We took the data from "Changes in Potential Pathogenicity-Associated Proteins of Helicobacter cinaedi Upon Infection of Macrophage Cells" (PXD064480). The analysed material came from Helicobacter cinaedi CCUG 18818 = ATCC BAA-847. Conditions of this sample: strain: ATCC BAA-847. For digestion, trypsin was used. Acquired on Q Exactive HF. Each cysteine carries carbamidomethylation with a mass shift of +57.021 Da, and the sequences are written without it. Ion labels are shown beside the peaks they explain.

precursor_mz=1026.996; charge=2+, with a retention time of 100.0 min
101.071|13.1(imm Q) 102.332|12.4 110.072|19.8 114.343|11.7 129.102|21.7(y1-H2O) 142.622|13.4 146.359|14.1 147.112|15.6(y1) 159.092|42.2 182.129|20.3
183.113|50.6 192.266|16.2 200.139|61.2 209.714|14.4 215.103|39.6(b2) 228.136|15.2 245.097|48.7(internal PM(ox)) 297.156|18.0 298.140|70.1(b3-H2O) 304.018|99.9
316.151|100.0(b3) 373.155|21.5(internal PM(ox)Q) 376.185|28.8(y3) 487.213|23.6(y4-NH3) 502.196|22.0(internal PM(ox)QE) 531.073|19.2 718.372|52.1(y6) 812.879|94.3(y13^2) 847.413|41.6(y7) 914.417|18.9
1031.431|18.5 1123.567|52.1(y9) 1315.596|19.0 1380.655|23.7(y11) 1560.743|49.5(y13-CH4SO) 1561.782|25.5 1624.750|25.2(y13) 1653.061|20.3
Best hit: VDTLPM(ox)QEYLETLQNDK, probability 99%
PTMs: oxidation on M6
Calculated mass: 2051.9721 Da
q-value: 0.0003
Precursor neutral mass: 2051.977 Da